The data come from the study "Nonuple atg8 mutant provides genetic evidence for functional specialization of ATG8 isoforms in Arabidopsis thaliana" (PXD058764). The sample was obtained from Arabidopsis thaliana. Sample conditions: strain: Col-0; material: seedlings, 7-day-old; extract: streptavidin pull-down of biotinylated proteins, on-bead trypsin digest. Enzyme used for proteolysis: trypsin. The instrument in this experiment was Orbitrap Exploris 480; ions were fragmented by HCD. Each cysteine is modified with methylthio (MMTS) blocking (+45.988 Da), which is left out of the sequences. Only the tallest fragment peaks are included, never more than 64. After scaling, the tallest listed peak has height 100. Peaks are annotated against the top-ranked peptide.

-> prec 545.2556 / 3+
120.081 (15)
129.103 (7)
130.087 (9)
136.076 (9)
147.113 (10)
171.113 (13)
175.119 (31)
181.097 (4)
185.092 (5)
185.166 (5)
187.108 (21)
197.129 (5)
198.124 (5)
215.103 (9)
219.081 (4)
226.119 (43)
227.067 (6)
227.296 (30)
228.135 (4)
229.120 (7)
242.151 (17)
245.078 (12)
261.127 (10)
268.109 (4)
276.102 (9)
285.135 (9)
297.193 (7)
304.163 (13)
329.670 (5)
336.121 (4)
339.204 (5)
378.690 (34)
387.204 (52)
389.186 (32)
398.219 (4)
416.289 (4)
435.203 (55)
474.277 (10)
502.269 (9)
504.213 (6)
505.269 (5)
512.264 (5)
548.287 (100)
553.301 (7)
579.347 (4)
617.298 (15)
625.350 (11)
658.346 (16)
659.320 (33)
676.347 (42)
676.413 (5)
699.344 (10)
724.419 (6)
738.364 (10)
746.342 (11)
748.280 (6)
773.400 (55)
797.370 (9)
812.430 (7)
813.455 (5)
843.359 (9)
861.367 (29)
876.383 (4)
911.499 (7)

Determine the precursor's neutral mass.
1632.745 Da = 3 × (m/z − 1.00728).

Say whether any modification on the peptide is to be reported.
Reportable modification: yes; oxidation on M4.

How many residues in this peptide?
Its length is 14 residues.

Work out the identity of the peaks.
y4 (548.287) | y6 (773.400) | y3 (435.203) | y6++ (387.204) | int(PQ) (226.119) | y5 (676.347) | y6-NH3++ (378.690) | y5-NH3 (659.320) | b4 (389.186) | y1 (175.119) | b8 (861.367) | b3 (242.151) | b6 (617.298) | b2 (171.113) | y2 (304.163) | int(DE) (245.078) | b7 (746.342) | a5 (474.277) | int(M[Oxidation]L) (261.127) | int(GAM[Oxidation]) (276.102) | b8-H2O (843.359) | b8-CH4SO (797.370) | b5 (502.269) | b6-CH4SO (553.301) | int(LD) (229.120) | int(DE-H2O) (227.067) | int(PQ-CO) (198.124) | int(PQL) (339.204) | y5-H2O++ (329.670) | int(AM[Oxidation]) (219.081)

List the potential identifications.
LGAM[Oxidation]LDEDPQLMER
Estimated confidence: very strong, 99%

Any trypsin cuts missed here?
None were missed.